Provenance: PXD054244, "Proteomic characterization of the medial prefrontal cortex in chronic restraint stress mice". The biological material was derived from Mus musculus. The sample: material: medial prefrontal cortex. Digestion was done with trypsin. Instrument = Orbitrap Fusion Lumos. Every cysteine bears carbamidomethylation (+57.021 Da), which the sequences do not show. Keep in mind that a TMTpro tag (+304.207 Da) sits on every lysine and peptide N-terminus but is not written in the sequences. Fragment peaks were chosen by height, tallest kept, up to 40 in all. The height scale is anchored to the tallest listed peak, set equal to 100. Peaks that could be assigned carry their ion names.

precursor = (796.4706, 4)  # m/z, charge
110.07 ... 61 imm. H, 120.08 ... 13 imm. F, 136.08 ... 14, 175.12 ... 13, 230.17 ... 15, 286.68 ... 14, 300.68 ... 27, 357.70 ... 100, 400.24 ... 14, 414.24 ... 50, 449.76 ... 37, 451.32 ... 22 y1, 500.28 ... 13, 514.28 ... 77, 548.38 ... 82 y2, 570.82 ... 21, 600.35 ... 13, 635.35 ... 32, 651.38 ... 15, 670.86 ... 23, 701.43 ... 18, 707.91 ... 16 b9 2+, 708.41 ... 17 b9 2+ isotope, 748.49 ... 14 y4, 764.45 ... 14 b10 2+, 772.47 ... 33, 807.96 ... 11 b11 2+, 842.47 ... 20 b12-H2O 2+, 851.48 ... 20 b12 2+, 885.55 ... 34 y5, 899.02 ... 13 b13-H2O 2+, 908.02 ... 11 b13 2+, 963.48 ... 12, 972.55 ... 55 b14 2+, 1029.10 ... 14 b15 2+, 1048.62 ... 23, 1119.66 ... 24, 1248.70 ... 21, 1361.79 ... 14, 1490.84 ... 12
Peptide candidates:
#1 EERPLFPQILSSIELLQHSLPK, 99%
Molecular formula: C134[13C]14H242N32[15N]4O40
Explained intensity: 40%
Backbone bonds with an ion: 11 of 21
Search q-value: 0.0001
From protein: RAF proto-oncogene serine/threonine-protein kinase (Raf1, Q99N57)
Residues: 594-615
Species: Mus musculus
Order taken from the database: E1-I9, L16-Q17, S19-L20